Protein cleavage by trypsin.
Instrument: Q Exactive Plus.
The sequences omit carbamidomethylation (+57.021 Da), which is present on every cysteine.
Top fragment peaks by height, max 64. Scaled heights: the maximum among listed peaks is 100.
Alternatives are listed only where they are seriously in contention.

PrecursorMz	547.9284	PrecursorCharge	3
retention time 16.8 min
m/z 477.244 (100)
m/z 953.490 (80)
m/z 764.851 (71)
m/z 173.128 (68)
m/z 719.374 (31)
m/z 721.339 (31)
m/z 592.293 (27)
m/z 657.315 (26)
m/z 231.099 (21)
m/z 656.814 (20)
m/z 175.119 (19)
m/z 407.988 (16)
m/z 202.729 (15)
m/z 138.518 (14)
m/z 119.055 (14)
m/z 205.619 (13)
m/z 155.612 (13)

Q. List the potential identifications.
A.
1. LSEETEPHAESKER, 0.99

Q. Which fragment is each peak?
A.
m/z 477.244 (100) y8++
m/z 953.490 (80) y8+
m/z 764.851 (71) y13++
m/z 173.128 (68) a2+
m/z 719.374 (31) y6+
m/z 721.339 (31) y12++
m/z 592.293 (27) y10++
m/z 657.315 (26) y11++ iso1
m/z 231.099 (21) int(ET)
m/z 656.814 (20) y11++
m/z 175.119 (19) y1+
m/z 407.988 (16) ?
m/z 202.729 (15) ?
m/z 138.518 (14) ?
m/z 119.055 (14) ?
m/z 205.619 (13) ?
m/z 155.612 (13) ?

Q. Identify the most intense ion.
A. The ion at m/z 477.244 is y8++, corresponding to the last 8 residues (PHAESKER), charge 2+.

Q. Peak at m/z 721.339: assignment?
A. The peak at m/z 721.339 is assigned to y12++, which represents the last 12 residues (EETEPHAESKER), charge 2+.

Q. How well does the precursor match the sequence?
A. m/z calculated: 547.9287. Resulting error: -0.5 ppm.

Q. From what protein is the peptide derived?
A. Putative 26s proteasome regulatory complex subunit (TGGT1_238180, S7URU8), residues 57 to 70.